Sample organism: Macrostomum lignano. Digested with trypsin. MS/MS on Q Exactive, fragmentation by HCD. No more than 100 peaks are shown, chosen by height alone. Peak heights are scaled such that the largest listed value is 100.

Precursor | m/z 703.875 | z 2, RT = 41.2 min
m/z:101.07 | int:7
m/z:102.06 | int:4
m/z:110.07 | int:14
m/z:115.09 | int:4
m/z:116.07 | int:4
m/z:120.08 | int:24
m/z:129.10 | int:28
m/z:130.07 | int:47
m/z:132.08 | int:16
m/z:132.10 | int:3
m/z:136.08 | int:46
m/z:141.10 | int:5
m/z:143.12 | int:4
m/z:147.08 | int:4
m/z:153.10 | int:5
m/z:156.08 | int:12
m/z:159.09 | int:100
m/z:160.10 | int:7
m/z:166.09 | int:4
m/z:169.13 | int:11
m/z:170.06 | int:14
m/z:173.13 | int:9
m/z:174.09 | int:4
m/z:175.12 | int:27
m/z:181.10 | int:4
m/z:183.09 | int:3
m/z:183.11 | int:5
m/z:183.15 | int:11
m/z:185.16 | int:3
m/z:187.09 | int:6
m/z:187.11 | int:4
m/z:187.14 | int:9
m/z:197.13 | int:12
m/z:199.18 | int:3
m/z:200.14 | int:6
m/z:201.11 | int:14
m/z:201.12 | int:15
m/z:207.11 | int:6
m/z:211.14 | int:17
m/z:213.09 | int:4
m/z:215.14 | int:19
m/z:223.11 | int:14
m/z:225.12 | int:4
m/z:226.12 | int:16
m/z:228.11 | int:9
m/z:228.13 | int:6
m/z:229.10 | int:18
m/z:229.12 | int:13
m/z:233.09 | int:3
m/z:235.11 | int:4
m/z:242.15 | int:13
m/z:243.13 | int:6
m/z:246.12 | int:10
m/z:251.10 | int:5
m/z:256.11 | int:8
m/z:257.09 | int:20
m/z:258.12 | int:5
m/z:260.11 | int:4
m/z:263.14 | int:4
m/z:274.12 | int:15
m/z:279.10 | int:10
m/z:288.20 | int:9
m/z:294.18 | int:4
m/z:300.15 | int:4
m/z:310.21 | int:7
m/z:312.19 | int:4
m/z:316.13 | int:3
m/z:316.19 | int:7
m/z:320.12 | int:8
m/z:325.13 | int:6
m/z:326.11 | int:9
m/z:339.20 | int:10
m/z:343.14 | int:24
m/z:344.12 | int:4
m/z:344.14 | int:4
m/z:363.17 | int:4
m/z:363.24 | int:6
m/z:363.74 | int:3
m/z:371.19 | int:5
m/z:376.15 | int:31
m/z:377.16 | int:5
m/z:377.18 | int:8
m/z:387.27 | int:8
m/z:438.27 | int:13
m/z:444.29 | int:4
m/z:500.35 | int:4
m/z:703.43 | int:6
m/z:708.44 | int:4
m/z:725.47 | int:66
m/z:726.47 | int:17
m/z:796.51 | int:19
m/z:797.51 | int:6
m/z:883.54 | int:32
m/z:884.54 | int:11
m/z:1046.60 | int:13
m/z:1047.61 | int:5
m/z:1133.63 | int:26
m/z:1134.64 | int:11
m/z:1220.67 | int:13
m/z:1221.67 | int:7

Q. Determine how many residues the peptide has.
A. 12 residues in total.

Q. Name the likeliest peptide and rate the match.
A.
1) WSSYSAPQIVLR | 99%

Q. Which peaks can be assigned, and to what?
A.
ion	m/z
imm. Q	101.07
imm. Y	136.08
imm. W	159.09
imm. W isotope	160.10
y1	175.12
a2	246.12
b2-H2O	256.11
b2	274.12
y2	288.20
int. PQI	339.20
b3-H2O	343.14
b3-H2O isotope	344.14
y6++	363.24
y6++ isotope	363.74
y3	387.27
int. PQIV	438.27
y4	500.35
y6-NH3	708.44
y6	725.47
y6 isotope	726.47
y7	796.51
y7 isotope	797.51
y8	883.54
y8 isotope	884.54
y9	1046.60
y9 isotope	1047.61
y10	1133.63
y10 isotope	1134.64
y11	1220.67
y11 isotope	1221.67

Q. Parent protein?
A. VWFD domain-containing protein (A0A1I8GGF5), residues 3323 to 3334 (other genes whose proteins hold it: 1).